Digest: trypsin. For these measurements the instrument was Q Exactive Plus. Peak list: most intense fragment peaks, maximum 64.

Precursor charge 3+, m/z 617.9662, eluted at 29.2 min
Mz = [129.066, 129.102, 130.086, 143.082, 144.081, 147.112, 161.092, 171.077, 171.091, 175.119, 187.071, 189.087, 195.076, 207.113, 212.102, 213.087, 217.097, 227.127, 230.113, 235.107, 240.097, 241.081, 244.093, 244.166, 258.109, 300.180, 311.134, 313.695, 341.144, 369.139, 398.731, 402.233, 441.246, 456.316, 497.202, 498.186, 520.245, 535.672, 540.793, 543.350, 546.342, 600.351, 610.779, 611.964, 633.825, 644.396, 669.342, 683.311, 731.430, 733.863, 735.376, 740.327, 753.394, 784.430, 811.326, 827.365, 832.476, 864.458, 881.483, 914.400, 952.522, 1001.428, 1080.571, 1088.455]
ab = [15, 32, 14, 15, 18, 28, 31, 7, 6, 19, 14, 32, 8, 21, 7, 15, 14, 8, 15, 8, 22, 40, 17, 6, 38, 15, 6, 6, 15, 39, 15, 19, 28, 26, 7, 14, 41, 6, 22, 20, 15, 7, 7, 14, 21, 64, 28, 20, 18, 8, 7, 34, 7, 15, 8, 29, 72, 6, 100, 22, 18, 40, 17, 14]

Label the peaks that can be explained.
147.112 (y1 +K) | 402.233 (y4 +PSA) | 784.430 (y7 +PRE) | 881.483 (y8 +P) | 441.246 (y8++) | 952.522 (y9 +A) | 1080.571 (y11 +GA) | 540.793 (y11++) | 633.825 (y13++ +GE) | 669.342 (y14++ +A) | 733.863 (y15++ +E) | 258.109 (b2 +QE) | 129.102 (y1-H2O) | 130.086 (y1-NH3) | 864.458 (y8-NH3) | 240.097 (b2-H2O) | 241.081 (b2-NH3) | 369.139 (b3-NH3) | 497.202 (b4-H2O) | 498.186 (b4-NH3) | 811.326 (b8-H2O) | 230.113 (a2) | 611.964 (precursor-H2O+++) | 244.093 (internal GEG)

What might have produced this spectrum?
QEQEAGEGAAPPREPSAK
Match confidence: high, 99%
Other contenders: none found

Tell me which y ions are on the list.
y1, y4, y7, y8, y9, y11, y13, y14 and y15.

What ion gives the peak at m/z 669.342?
Assignment for m/z 669.342: y14++, i.e. the last 14 residues (AGEGAAPPREPSAK), charge 2+.

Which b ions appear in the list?
b2.

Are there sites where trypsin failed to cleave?
Count: 1. Location: after R13.